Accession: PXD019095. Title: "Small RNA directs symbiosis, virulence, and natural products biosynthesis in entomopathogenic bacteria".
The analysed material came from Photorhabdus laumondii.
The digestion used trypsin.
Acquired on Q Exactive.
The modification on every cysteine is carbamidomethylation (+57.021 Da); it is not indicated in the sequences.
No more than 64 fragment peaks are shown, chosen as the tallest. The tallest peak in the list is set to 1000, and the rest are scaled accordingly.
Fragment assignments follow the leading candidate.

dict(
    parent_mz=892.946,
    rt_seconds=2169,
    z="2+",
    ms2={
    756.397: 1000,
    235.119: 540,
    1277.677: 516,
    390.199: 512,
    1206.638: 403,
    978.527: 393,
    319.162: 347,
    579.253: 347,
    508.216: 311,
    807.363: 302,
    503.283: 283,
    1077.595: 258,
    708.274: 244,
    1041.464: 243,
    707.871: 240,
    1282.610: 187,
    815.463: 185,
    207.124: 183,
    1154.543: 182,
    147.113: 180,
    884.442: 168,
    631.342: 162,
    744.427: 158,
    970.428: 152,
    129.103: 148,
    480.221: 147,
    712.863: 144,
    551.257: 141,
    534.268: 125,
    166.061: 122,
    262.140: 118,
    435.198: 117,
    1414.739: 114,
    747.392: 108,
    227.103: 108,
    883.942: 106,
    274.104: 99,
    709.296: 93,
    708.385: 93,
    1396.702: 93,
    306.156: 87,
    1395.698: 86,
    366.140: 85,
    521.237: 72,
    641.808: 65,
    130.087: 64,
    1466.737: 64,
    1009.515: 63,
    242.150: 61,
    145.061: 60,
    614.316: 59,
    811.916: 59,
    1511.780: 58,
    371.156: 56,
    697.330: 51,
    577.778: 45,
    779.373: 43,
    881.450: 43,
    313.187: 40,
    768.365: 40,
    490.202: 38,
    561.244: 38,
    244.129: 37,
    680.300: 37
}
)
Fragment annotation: 147.113: y1+, 262.140: y2+, 319.162: y3+, 390.199: y4+, 503.283: y5+, 631.342: y6+, 744.427: y7+, 815.463: y8+, 978.527: y9+, 1077.595: y10+, 1206.638: y11+, 1277.677: y12+, 1414.739: y13+, 707.871: y13++, 1511.780: y14+, 756.397: y14++, 145.061: b2+, 274.104: b3+, 371.156: b4+, 508.216: b5+, 579.253: b6+, 807.363: b8+, 970.428: b9+, 1041.464: b10+, 521.237: b10++, 1154.543: b11+, 577.778: b11++, 1282.610: b12+, 641.808: b12++, 1395.698: b13+, 1466.737: b14+, 129.103: y1-H2O+, 130.087: y1-NH3+, 244.129: y2-H2O+, 614.316: y6-NH3+, 747.392: y14-H2O++, 811.916: y15-H2O++, 490.202: b5-H2O+, 561.244: b6-H2O+, 480.221: a5+, 551.257: a6+, 779.373: a8+, 883.942: parent-H2O++, 207.124: internal-PH-CO, 227.103: internal-EP, 235.119: internal-PH, 242.150: internal-LQ, 306.156: internal-PHA, 313.187: internal-ALQ, 435.198: internal-EPHA, 534.268: internal-PHAEV, 697.330: internal-PHAEVY, 708.385: y13++ isotope, 884.442: parent-H2O++ isotope, 1396.702: b13+ isotope
Peptide call: SGEPHAEVYALQIAGDK
Match confidence: very high
Calculated monoisotopic mass: 1783.8741 Da
Matched intensity: 92%
Bonds covered: 15 of 16
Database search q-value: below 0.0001
Protein's organism: Photorhabdus laumondii
Observed mass: 1783.877 Da
Residues whose order the peaks leave open: S1-G2